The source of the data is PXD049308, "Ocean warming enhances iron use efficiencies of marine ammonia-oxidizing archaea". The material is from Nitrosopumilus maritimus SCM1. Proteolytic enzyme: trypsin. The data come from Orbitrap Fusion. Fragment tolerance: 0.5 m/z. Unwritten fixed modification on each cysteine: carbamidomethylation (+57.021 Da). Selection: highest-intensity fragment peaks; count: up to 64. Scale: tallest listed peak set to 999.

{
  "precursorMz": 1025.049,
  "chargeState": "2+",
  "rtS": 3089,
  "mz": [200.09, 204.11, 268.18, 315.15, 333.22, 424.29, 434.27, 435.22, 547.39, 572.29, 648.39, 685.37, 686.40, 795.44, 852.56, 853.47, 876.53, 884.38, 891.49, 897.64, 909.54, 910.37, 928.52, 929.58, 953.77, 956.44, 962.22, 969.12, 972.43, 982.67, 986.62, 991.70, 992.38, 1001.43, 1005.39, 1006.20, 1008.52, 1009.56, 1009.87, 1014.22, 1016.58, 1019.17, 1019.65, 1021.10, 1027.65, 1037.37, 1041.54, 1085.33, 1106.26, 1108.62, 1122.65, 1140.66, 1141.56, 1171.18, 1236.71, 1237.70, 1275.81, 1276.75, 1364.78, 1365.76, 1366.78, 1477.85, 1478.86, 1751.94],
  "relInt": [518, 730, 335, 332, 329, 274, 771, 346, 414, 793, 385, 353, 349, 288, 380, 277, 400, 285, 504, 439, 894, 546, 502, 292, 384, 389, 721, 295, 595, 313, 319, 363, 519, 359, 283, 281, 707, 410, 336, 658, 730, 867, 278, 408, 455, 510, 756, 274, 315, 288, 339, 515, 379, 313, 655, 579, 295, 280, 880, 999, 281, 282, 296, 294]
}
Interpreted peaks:
204.11	y2
333.22	y3
434.27	y4
547.39	y5
648.39	y6
852.56	y8
909.54	y9
1008.52	y10
1236.71	y12
1364.78	y13
1477.85	y14
200.09	b3
572.29	b7
685.37	b8
928.52	b10
1041.54	b11
1140.66	b12
1122.65	b12-H2O
795.44	y7 or b9-H2O
910.37	y9 13C
929.58	b10 13C
1009.56	y10 13C
1141.56	b12 13C
1237.70	y12 13C
1478.86	y14 13C
Likeliest peptide: AGAVSDAIKDIVGGFTITEGK
Estimated probability: 99%
Modifications: none | Chemical formula: C90H149N23O31 | Intensity explained: 45% | Backbone bonds with an ion: 13 of 20 | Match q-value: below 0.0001 | Protein: Nitrogen regulatory protein P-II (Nmar_1523, A9A4W5) | Organism: Nitrosopumilus maritimus | Residues whose order the peaks leave open: A1-A3, V4-A7, G14-F15, G20-K21